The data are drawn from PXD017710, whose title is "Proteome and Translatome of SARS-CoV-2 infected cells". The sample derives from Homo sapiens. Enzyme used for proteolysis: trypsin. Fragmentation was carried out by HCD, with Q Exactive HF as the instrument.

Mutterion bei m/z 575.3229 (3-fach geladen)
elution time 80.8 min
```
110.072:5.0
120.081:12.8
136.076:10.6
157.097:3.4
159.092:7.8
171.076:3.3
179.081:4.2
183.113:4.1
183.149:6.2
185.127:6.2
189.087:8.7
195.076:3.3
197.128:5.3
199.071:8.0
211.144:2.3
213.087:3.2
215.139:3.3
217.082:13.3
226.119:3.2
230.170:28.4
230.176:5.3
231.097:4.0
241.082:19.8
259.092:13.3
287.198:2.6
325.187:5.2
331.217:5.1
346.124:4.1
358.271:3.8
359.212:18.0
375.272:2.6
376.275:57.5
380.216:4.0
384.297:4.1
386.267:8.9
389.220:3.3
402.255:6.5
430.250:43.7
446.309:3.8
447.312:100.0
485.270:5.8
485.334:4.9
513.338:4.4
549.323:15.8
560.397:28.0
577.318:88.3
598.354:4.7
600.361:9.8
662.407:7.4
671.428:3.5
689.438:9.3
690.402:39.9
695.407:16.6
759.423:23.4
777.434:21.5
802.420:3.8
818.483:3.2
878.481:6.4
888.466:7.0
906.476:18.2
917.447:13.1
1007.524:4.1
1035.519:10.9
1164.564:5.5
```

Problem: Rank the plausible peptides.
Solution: (+229.16)-EAFISEEEIAK(+229.16) (99%)

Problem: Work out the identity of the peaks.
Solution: 120.081 [F immonium], 185.127 [internal-IA], 189.087 [internal-SE-CO], 199.071 [internal-SE-H2O], 217.082 [internal-SE], 230.170 [tag ion], 231.097 [internal-EE-CO], 241.082 [internal-EE-H2O], 259.092 [internal-EE], 331.217 [a1], 346.124 [internal-SEE], 359.212 [b1], 376.275 [y1], 402.255 [a2], 430.250 [b2], 447.312 [y2], 549.323 [a3], 560.397 [y3], 577.318 [b3], 662.407 [a4], 671.428 [y4-H2O], 689.438 [y4], 690.402 [b4], 759.423 [b5-H2O], 777.434 [b5], 818.483 [y5], 878.481 [a6], 888.466 [b6-H2O], 906.476 [b6], 1007.524 [a7], 1035.519 [b7], 1164.564 [b8]